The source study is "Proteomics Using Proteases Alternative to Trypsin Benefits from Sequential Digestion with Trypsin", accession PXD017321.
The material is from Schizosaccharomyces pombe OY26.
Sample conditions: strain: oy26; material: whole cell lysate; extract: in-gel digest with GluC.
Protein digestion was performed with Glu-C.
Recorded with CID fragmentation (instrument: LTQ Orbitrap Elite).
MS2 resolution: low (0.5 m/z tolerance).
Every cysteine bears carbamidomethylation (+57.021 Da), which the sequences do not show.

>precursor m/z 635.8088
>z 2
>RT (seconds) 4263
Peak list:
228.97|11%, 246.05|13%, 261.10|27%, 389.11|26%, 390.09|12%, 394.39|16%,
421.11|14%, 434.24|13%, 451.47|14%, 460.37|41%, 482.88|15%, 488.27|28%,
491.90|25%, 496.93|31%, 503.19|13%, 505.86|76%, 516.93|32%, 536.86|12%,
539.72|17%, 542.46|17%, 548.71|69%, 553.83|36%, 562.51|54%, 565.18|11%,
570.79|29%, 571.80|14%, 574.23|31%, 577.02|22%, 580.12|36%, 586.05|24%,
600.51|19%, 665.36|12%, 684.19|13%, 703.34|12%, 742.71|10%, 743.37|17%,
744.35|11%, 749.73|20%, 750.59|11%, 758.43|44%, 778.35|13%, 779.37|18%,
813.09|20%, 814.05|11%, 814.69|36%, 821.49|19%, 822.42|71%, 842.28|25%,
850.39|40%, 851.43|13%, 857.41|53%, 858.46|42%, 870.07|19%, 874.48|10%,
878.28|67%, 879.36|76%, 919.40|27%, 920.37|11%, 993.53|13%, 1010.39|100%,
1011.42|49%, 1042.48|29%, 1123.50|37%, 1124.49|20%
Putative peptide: LDSIVHNACIE
Match confidence: 99%
Alternative assignments: none
Chemical formula: C53H87N15O19S | Calculated monoisotopic mass: 1269.6023 Da | Share of listed intensity explained: 28% | Measured neutral mass: 1269.603 Da | Order not shown by the fragments: L1-D2, S3-I4
Marked peaks: 261.10 y2 | 421.11 y3 | 743.37 y6 | 842.28 y7 | 1042.48 y9 | 228.97 b2 | 665.36 b6 | 779.37 b7 | 850.39 b8 | 1010.39 b9 | 505.86 b9++ | 1123.50 b10 | 851.43 b8 M+1 | 1011.42 b9 M+1 | 1124.49 b10 M+1